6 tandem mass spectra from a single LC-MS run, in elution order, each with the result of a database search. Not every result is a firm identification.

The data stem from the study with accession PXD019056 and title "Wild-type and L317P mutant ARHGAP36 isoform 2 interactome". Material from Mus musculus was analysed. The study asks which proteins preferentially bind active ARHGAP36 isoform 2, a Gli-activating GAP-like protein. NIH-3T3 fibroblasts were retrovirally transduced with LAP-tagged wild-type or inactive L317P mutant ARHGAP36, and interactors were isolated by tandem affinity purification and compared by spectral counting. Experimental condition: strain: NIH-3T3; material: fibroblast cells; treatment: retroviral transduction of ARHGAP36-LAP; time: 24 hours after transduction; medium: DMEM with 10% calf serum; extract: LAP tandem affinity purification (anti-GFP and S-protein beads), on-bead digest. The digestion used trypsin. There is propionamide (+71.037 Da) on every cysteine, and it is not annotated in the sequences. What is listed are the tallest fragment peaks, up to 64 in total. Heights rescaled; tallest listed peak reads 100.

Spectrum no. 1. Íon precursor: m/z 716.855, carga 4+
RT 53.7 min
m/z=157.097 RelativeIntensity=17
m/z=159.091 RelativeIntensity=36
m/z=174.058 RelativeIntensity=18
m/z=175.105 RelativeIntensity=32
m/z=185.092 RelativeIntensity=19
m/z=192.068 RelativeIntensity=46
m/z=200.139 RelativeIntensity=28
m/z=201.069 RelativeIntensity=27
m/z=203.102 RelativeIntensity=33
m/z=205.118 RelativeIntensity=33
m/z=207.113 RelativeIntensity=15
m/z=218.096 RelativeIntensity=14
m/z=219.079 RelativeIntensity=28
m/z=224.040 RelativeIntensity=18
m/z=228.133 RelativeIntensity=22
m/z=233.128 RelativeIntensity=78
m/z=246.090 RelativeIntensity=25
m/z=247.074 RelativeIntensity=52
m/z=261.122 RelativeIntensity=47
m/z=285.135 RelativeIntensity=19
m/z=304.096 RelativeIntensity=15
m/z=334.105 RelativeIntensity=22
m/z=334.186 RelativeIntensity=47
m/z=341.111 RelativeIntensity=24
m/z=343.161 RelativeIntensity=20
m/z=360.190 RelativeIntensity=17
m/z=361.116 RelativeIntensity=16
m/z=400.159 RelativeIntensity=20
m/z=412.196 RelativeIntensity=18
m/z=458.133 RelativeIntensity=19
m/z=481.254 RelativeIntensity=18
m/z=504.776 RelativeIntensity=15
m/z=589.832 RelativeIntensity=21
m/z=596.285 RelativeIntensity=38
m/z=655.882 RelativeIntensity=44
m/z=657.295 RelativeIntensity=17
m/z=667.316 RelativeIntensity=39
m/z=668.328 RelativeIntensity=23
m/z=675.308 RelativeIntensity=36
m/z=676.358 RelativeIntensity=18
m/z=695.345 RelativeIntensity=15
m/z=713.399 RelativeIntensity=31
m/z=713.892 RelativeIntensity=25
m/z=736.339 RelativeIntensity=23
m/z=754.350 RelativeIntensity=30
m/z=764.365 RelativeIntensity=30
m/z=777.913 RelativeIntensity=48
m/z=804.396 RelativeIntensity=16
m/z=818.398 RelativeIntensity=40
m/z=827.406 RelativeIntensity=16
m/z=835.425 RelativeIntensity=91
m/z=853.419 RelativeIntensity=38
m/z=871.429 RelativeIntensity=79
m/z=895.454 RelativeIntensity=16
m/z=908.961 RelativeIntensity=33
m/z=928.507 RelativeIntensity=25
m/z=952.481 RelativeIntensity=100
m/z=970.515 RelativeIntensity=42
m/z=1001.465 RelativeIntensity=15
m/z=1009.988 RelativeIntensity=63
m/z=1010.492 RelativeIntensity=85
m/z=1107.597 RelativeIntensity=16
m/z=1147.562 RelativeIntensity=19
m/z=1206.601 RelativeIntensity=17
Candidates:
1) TTQANKHIIVACEGN[-17.0265]PYVPVHFDASV, probability 15%
2) TTQAN[-17.0265]KHIIVACEGNPYVPVHFDASV, probability 10%
3) TTQ[-17.0265]ANKHIIVACEGNPYVPVHFDASV, probability 10%
Positional isomers that this scan does not fully resolve.
Peak labels under the best match:
175.105,a(2)
185.092,b(2)-H2O
203.102,b(2)
205.118,y(2)
334.186,internal PVH
360.190,internal PYV
361.116,internal CEG
400.159,internal HFD
458.133,internal CEGN[-17.0265]
481.254,internal PVHF
596.285,internal PVHFD
657.295,y(6)-H2O
667.316,internal PVHFDA
675.308,y(6)
676.358,b(12)++
764.365,b(7)-NH3
853.419,y(8)-H2O
871.429,y(8)
952.481,y(9)-H2O

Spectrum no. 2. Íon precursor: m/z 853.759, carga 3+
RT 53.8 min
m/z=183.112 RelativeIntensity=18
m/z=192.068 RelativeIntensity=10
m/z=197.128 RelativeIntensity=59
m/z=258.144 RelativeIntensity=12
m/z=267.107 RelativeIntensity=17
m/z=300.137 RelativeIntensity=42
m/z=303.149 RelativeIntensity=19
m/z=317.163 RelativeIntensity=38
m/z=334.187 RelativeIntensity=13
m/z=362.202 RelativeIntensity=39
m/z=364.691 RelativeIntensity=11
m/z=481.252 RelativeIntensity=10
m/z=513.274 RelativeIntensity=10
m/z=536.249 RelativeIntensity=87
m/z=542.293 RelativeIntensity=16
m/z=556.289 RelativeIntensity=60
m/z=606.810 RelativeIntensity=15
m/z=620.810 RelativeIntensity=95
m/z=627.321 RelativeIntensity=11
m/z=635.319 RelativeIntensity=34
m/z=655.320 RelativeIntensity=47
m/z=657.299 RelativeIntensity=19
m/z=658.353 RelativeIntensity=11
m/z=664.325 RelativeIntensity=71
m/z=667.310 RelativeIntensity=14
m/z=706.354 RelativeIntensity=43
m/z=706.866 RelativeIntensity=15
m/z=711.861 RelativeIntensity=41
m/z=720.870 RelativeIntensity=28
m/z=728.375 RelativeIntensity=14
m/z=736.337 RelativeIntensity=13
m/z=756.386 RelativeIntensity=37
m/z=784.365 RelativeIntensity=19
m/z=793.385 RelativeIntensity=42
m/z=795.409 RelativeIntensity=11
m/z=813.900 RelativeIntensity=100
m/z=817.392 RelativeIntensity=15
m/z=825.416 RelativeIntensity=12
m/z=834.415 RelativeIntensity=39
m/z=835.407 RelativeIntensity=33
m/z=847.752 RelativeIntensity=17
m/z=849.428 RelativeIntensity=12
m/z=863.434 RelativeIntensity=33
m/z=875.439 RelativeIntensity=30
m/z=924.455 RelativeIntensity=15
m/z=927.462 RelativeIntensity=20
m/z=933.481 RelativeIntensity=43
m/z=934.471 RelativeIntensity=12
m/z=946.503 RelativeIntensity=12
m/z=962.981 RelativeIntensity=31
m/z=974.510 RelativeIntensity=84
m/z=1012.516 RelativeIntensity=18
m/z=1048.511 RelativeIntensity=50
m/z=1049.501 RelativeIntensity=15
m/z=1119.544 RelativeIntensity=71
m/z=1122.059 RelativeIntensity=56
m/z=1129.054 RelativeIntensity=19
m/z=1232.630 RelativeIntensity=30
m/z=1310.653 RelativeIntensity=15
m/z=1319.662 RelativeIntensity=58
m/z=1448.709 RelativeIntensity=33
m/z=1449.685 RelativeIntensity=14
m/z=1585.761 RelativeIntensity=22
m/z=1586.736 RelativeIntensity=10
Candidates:
1) CK[+14.0157]PVNTFVHESLADVQAVCSQK, probability 90%
Chemical formula: C110H179N31O35S2 | Stretches of unproven order: C1-K2, P3-N5, S20-K22
Peak labels:
197.128,internal PV
258.144,y(2)-NH3
267.107,internal HE
300.137,b(2)-NH3
317.163,b(2)
362.202,y(3)
364.691,b(6)++
536.249,y(4)
556.289,b(9)++
620.810,b(10)++
627.321,b(5)
635.319,y(5)
655.320,b(11)-H2O++
658.353,internal PVNTFV
664.325,b(11)++
706.354,y(6)
711.861,b(12)-H2O++
720.870,b(12)++
728.375,b(6)
756.386,b(13)++
793.385,y(14)++
813.900,b(14)++
817.392,y(7)-NH3
834.415,y(7)
847.752,p-H2O+++
863.434,b(15)++
875.439,b(7)
927.462,b(16)++
933.481,y(8)
962.981,b(17)++
974.510,b(8)
1012.516,b(18)++
1048.511,y(9)
1119.544,y(10)
1122.059,y(20)++
1232.630,y(11)
1319.662,y(12)
1448.709,y(13)
1585.761,y(14)

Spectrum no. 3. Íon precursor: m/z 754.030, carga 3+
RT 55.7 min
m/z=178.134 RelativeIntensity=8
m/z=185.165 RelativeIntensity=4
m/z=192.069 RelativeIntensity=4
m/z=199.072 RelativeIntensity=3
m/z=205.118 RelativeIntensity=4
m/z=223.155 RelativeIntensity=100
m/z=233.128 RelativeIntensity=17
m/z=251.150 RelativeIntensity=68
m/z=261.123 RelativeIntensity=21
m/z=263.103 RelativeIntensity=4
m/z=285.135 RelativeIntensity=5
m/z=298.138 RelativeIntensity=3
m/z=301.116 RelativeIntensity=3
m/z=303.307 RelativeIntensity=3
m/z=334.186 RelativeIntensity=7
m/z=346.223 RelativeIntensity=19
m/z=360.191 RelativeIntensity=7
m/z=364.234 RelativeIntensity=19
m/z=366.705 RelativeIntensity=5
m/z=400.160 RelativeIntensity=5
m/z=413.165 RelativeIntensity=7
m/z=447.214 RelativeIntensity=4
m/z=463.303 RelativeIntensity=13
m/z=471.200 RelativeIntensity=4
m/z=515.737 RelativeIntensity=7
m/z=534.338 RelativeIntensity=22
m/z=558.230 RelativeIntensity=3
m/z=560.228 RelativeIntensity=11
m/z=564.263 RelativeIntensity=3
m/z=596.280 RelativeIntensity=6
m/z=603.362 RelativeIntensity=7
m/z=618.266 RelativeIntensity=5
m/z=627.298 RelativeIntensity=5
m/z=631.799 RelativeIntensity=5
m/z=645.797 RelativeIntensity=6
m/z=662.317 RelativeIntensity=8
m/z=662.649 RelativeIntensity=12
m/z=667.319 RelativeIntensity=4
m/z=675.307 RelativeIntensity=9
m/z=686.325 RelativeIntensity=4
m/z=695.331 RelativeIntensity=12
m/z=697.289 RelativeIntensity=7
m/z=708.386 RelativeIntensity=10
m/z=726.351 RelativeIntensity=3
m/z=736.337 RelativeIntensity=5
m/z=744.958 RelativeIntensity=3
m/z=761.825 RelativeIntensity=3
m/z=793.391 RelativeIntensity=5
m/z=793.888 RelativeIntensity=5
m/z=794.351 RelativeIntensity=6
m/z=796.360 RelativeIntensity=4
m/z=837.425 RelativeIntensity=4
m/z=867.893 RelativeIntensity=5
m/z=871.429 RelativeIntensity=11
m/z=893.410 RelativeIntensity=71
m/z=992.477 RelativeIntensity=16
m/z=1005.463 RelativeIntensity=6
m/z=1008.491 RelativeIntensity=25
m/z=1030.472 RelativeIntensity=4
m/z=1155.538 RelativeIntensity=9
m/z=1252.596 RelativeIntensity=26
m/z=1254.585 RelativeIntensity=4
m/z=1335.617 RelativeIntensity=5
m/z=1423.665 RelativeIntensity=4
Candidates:
1) HIIVACEGNPYVPVHFDASV, carrying a sodium ion in place of a proton (+21.982 Da) at an undetermined site, probability 90%
Peak labels:
205.118,y(2)
223.155,a(2)
233.128,internal PY-CO
251.150,b(2)
261.123,internal PY
285.135,internal HF
301.116,internal EGN
334.186,internal PVH
346.223,b(3)-H2O
360.191,internal PYV
364.234,b(3)
413.165,y(4)
447.214,y(8)++
463.303,b(4)
534.338,b(5)
560.228,y(5)
618.266,internal PVHFD[+21.9819]
675.307,y(12)-NH3++
697.289,y(6)
708.386,b(6)
796.360,y(7)
837.425,b(7)
893.410,y(8)
992.477,y(9)
1005.463,y(18)++
1008.491,b(9)
1155.538,y(10)
1252.596,y(11)
1423.665,y(13)

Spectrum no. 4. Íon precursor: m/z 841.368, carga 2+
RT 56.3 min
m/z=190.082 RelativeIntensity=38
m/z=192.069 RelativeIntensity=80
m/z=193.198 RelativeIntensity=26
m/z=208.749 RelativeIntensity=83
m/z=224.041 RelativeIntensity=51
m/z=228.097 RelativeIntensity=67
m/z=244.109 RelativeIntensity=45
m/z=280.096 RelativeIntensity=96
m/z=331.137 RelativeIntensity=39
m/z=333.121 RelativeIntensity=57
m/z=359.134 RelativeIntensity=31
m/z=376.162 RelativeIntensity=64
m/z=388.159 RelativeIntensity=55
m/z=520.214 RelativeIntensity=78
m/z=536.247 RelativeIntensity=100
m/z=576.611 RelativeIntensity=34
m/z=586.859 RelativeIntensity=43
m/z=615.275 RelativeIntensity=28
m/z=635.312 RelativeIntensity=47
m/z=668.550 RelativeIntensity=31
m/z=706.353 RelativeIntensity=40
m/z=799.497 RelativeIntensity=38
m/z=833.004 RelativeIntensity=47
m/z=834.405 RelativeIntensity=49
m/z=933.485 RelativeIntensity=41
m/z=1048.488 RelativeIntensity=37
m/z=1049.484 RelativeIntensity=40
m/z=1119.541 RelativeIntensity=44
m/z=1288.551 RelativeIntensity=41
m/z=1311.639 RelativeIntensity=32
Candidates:
1) SCAAAGTECLISGWGN, probability 90%
Chemical formula: C69H108N20O25S2 | Stretches of unproven order: S1-A3, A4-T7, E8-I11, S12-G13, G15-N16
Peak labels:
190.082,y(2)
331.137,internal SGW
333.121,b(3)
359.134,y(3)-NH3
376.162,y(3)
388.159,internal SGWG
520.214,y(5)
1049.484,y(9)
1288.551,b(13)-H2O

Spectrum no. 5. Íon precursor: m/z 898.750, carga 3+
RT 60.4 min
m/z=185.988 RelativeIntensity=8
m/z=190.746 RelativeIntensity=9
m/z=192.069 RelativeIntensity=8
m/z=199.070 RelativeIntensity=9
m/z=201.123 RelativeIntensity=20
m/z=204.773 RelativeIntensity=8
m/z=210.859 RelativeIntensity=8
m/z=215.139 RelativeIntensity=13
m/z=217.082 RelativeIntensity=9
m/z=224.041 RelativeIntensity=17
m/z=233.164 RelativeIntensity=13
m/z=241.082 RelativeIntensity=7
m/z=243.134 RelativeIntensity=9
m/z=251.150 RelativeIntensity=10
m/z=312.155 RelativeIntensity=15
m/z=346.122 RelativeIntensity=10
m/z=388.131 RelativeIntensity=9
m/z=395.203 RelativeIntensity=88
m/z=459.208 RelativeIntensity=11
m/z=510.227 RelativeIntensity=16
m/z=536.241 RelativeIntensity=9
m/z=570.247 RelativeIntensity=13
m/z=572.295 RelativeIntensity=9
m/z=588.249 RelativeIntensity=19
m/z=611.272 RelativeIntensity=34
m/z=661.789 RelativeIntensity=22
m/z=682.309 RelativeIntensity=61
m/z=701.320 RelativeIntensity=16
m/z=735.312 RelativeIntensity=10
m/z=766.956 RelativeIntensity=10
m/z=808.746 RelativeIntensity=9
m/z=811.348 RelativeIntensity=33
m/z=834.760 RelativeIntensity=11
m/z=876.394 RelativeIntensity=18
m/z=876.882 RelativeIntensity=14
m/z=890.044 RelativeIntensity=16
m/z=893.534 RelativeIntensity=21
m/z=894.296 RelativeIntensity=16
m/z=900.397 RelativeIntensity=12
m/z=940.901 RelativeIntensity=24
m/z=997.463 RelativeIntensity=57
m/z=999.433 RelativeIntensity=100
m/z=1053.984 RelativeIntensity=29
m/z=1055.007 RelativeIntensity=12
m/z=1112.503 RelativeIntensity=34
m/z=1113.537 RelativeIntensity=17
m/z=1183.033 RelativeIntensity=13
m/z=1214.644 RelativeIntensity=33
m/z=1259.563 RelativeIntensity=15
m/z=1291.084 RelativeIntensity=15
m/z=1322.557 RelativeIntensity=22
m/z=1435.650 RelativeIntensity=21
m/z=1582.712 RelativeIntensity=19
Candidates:
1) LSEEEILENQDLFLTSEATDYGR with a sodium ion in place of a proton (+21.982 Da) (unlocalised), probability 90%
Peak labels:
199.070,internal SE-H2O
201.123,b(2)
215.139,internal LT
217.082,internal SE
243.134,internal EI
312.155,b(3)-H2O
346.122,internal SEE
388.131,internal EEE
395.203,y(3)
459.208,b(4)
510.227,y(4)
570.247,b(5)-H2O
588.249,b(5)
611.272,y(5)
682.309,y(6)
701.320,b(6)
811.348,y(7)
876.394,y(15)++
940.901,y(16)++
997.463,y(17)++
999.433,y(9)
1053.984,y(18)++
1112.503,y(10)
1183.033,y(20)++
1259.563,y(11)
1291.084,y(22)++
1322.557,b(11)
1435.650,b(12)
1582.712,b(13)

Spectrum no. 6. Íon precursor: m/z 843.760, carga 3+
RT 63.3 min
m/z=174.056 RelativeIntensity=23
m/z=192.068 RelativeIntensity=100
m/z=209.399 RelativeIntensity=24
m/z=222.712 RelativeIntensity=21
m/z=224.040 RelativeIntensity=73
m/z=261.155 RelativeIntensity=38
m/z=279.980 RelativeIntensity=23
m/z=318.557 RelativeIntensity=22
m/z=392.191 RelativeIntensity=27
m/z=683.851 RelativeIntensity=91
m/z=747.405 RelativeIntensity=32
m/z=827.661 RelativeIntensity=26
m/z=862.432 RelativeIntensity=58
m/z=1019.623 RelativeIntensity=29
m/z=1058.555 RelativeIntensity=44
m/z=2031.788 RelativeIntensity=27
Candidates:
1) AGFTIDLGPGFSPPNPVDIEIMNK, probability 90%
Chemical formula: C115H177N27O35S | Stretches of unproven order: A1-S12, P13-N15, P16-V17, I19-I21, N23-K24
Peak labels:
261.155,y(2)
392.191,y(3)
683.851,y(12)++
747.405,y(6)
862.432,y(7)
1058.555,y(9)